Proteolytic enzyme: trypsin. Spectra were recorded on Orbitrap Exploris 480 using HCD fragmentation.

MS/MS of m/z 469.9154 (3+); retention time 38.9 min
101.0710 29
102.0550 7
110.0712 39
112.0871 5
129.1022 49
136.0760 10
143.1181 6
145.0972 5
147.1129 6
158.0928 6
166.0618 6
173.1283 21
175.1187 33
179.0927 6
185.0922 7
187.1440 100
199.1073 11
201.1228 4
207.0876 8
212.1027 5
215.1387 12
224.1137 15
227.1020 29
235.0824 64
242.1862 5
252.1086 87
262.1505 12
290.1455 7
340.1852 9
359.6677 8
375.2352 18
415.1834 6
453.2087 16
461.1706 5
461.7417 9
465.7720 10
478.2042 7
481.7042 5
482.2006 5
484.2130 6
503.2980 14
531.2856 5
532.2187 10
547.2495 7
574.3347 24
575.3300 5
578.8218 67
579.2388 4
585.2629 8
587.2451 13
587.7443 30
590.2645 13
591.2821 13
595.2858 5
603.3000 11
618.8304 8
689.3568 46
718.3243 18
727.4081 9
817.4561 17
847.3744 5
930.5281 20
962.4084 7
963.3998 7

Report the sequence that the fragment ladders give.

The precursor ion at m/z 469.9154 carries charge 3+, so its neutral mass is 1406.724 Da.

y ions, from the C-terminus, starting at water plus a proton (19.018):
y1 175.1187: +156.1009 = R
y2 262.1505: +87.0318 = S
y3 375.2352: +113.0847 = L/I
y4 503.2980: +128.0628 = Q
y5 574.3347: +71.0367 = A
y6 689.3568: +115.0221 = D
y7 817.4561: +128.0993 = K
y8 930.5281: +113.0720 = L/I
MH+ - last y ion: 477.20 = a gap of unknown composition

b ladder, read from the N-terminal end, beginning with a proton (1.007):
b2 252.1086: +251.1013 = a gap that could be H + N
b4 478.2042: +226.0956 = a gap that could be E + P
b5 591.2821: +113.0779 = L/I

Result: <gap 251.1013><gap 226.0956>LKDAQLSR, incomplete where a mass is shown. Read L as L or I.

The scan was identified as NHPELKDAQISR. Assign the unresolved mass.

NH weighs 251.102, for the gap of 251.1013.
PE weighs 226.095, for the gap of 226.0956.
The peptide's calculated mass is 1406.727 Da.

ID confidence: 0.99
Ions assigned:
101.07 imm Q
102.06 imm E
110.07 imm H
112.09 imm R-NH3
158.09 y1-NH3
173.13 IS-CO internal
175.12 y1
199.11 PE-CO internal
201.12 IS internal
224.11 a2
227.10 PE internal
235.08 b2-NH3
242.19 LK internal
252.11 b2
262.15 y2
340.19 PEL internal
375.24 y3
465.77 y8++
478.20 b4
503.30 y4
574.33 y5
578.82 y10++
591.28 b5
689.36 y6
817.46 y7
930.53 y8
Another precursor seems to contribute: TLQTDEGAHYDR, 3+, precursor 469.21. Ions: b2 215.14, y2 290.15, y3 453.21, y4 590.26, y6 718.32, y7 847.37